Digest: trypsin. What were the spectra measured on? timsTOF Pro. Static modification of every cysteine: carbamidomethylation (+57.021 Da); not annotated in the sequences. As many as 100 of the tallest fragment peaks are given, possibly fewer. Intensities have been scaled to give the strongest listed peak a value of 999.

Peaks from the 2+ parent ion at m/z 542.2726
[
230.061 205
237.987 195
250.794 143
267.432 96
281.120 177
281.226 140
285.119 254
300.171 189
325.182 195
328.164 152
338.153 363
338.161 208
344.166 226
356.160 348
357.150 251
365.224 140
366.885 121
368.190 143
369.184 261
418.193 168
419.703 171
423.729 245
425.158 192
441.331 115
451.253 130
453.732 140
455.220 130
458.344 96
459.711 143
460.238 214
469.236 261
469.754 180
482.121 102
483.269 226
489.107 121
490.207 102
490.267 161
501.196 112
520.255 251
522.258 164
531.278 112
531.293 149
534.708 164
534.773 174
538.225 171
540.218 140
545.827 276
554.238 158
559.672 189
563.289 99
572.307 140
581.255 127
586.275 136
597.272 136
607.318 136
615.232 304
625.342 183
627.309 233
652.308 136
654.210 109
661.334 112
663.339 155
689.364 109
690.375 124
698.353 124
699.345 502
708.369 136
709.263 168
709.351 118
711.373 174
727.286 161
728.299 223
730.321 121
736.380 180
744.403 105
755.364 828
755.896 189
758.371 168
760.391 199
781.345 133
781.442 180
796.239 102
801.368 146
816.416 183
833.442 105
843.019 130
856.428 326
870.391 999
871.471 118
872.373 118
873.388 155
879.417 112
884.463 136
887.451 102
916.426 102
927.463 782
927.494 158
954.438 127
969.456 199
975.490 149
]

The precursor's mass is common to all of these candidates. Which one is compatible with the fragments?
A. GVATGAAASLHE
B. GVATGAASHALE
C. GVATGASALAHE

C: GVATGASALAHE. Matches (b and y ions) = 6 for A, 6 for B and 8 for C.

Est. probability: 99%
Ions assigned:
285.119	y2
356.160	y3
469.236	y4
627.309	y6
698.353	y7
755.364	y8
856.428	y9
927.463	y10
338.153	y3-H2O
522.258	y5-H2O
369.184	y8-H2O 2+
419.703	y9-H2O 2+
455.220	y10-H2O 2+
368.190	b5-H2O